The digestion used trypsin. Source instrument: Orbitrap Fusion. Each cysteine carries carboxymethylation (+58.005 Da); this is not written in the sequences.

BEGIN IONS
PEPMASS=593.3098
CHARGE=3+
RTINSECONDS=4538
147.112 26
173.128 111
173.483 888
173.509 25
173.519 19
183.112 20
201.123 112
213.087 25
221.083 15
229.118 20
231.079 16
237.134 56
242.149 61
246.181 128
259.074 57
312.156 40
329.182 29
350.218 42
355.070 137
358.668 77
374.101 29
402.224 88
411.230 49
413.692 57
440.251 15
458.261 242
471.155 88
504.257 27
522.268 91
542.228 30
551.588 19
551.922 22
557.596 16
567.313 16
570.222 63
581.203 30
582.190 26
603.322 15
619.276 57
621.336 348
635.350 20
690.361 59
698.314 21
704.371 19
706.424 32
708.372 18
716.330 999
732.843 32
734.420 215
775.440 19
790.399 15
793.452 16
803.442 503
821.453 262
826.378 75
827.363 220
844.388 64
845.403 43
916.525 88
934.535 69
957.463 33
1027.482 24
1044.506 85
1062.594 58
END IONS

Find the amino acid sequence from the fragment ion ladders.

The neutral mass of the precursor (m/z 593.3098, 3+) is 1776.908 Da.

y series, read from the C-terminus, beginning at water plus a proton (19.018):
y1 147.112: +128.094 = K
y2 246.181: +99.069 = V
y4 458.261: +212.080 = a gap (could be D + P, in either order)
y5 619.276: +161.015 = C(+58.01)
y6 716.330: +97.054 = P
y7 844.388: +128.058 = Q
y8 957.463: +113.075 = L/I
y9 1044.506: +87.043 = S
Subtract the last y ion from the whole peptide (MH+): 733.41 = unidentified residues

The b series goes from the N-terminus, and its starting value is a proton (1.007):
b2 237.134: +236.127 = a gap (could be H + V, in either order)
b3 350.218: +113.084 = L/I
b5 522.268: +172.050 = a gap (could be D + G, in either order)
b6 621.336: +99.068 = V
b7 734.420: +113.084 = L/I
b8 821.453: +87.033 = S
b9 934.535: +113.082 = L/I
b10 1062.594: +128.059 = Q

Sequence with mass gaps: [236.127 Da]L[172.050 Da]VLSLQPC[212.080 Da]VK. Each L may be isoleucine.

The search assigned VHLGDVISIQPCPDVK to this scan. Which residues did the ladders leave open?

The gap of 236.127 is VH, calculated 236.127.
The gap of 172.050 is GD, calculated 172.048.
The gap of 212.080 is PD, calculated 212.080.
Its calculated mass is 1776.908 Da, and the precursor gives 1776.908.

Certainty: 0.99
Interpreted peaks: 147.112 -> y1, 173.128 -> int IS-CO, 183.112 -> int IS-H2O, 201.123 -> int IS, 213.087 -> int PD, 231.079 -> int PC-CO, 237.134 -> b2, 242.149 -> int IQ, 246.181 -> y2, 259.074 -> int PC, 312.156 -> int PDV, 329.182 -> int SIQ, 350.218 -> b3, 358.668 -> y6^2, 374.101 -> int CPD, 402.224 -> b8-H2O^2, 411.230 -> b8^2, 413.692 -> y7-H2O^2, 440.251 -> y4-H2O, 458.261 -> y4, 471.155 -> int PCPD, 504.257 -> b5-H2O, 522.268 -> b5, 570.222 -> int PCPDV, 603.322 -> b6-H2O, 619.276 -> y5, 621.336 -> b6, 698.314 -> y6-H2O, 706.424 -> a7, 716.330 -> y6, 734.420 -> b7, 793.452 -> a8, 803.442 -> b8-H2O, 821.453 -> b8, 826.378 -> y7-H2O, 827.363 -> y7-NH3, 844.388 -> y7, 916.525 -> b9-H2O, 934.535 -> b9, 957.463 -> y8, 1027.482 -> y9-NH3, 1044.506 -> y9, 1062.594 -> b10